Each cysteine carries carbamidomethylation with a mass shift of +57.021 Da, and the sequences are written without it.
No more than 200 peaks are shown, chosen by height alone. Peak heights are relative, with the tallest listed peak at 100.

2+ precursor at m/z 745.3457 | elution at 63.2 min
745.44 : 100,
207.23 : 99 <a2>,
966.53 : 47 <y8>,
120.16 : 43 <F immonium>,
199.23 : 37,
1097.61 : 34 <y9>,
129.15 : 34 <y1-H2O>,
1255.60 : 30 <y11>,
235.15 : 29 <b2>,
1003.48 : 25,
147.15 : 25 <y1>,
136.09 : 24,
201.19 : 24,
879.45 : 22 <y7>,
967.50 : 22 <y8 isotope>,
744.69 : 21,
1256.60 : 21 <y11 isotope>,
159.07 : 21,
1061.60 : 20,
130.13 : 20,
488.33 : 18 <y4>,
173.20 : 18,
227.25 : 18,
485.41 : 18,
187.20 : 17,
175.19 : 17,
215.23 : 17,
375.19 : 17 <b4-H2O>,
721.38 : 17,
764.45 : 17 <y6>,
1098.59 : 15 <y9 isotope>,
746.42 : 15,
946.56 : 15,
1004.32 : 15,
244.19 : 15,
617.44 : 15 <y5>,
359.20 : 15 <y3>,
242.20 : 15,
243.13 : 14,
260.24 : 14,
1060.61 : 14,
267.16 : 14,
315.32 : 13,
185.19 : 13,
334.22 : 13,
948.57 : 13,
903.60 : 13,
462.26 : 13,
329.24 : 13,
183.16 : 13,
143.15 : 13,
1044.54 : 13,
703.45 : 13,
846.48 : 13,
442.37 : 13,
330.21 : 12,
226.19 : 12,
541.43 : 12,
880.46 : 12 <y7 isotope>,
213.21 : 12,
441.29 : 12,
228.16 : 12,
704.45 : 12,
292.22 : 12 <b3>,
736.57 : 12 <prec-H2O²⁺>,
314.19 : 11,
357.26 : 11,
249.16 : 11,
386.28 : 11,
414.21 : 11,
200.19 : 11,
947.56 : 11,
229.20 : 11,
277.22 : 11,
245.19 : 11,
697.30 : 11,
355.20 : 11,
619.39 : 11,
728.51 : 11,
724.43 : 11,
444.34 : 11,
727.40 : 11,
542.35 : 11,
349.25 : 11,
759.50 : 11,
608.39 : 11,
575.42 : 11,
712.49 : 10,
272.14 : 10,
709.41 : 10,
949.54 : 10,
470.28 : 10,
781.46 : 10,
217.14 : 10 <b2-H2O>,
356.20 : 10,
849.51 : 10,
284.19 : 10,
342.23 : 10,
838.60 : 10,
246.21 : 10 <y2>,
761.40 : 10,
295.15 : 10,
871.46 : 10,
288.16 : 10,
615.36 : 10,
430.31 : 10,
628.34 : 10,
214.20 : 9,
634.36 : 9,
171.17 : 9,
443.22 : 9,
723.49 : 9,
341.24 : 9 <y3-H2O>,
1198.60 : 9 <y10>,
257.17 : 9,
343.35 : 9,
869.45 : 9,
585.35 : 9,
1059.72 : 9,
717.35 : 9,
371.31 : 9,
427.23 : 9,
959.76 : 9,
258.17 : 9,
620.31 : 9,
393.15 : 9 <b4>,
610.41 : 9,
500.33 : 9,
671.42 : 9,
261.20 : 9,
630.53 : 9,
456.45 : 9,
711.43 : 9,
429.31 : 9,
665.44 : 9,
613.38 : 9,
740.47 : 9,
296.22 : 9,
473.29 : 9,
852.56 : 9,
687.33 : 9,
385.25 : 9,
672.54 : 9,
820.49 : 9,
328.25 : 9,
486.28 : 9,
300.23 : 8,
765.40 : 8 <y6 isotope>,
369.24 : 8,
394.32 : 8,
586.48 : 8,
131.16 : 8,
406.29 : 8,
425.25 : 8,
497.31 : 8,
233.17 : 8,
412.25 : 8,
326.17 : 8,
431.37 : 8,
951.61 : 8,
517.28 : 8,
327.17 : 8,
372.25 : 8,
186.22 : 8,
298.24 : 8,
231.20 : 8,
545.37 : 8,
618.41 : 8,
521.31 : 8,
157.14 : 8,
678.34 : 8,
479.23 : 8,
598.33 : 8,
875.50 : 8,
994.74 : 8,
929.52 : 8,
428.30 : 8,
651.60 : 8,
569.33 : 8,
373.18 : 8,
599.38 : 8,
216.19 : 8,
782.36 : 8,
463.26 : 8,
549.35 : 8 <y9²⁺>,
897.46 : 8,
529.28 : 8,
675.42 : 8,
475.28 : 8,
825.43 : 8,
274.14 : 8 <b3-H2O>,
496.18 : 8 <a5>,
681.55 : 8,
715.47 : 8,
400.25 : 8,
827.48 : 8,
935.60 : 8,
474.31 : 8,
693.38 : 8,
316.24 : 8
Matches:
* SFGTMSDFEELVK - 99%
Modified residues: none | Precursor error: -2.5 ppm | Share of listed intensity explained: 24% | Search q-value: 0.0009 | Organism: Exaiptasia diaphana | Measured neutral mass: 1488.677 Da

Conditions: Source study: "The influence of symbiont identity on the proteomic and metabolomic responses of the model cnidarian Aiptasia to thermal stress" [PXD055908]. organism=Exaiptasia diaphana. Conditions of this sample: material: host tissue fraction (symbionts removed). The protein sample was treated with trypsin for digestion. Peptides were fragmented with HCD and the spectra were recorded on Orbitrap Fusion Lumos. The fragment scans are low resolution (about ±0.5 m/z).